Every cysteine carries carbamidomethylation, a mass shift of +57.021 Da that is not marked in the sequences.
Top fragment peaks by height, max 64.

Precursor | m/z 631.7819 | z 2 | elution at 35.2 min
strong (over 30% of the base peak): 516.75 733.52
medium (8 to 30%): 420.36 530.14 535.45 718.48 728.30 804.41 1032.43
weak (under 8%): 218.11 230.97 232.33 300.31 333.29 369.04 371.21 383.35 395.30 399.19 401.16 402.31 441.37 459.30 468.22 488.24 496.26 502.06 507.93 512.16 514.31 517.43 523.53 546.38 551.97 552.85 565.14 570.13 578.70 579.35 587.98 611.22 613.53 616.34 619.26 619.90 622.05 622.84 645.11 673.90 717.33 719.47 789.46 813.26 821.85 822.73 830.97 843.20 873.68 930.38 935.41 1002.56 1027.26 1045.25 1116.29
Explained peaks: 218.11 -> y2 | 333.29 -> y3 | 420.36 -> y4 | 468.22 -> y9^2 | 512.16 -> b5-18 | 516.75 -> y10^2 | 530.14 -> b5 | 611.22 -> b6-18 | 616.34 -> y6-18 | 622.84 -> prec-18^2 | 728.30 -> b7 | 733.52 -> y7 | 804.41 -> y8 | 843.20 -> b8 | 930.38 -> b9 | 935.41 -> y9 | 1032.43 -> y10 | 1045.25 -> b10 | 1116.29 -> b11
Proposed sequence: DDPMAVVDSDAK - 99%
Modifications: none | Chemical formula: C51H83N13O22S | Precursor error: -0.3 ppm | Matched intensity: 66% | Cleavages seen: 9 of 11 | Precursor neutral mass: 1261.549 Da

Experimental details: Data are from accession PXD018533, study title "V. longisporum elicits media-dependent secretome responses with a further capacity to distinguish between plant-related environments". The sample material stems from Verticillium longisporum. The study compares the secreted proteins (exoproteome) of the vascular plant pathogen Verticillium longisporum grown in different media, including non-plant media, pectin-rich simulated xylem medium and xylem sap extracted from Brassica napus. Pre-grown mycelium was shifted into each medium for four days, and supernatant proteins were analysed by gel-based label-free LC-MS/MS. Sample details: strain: Vl43; material: culture supernatant (exoproteome); medium: simulated xylem medium; time: 4 days in test medium after 4 days pre-culture. Digestion enzyme: trypsin. Peptides were fragmented with CID and the spectra were recorded on LTQ Orbitrap Velos. Expect fragment mass errors of up to 0.5 m/z.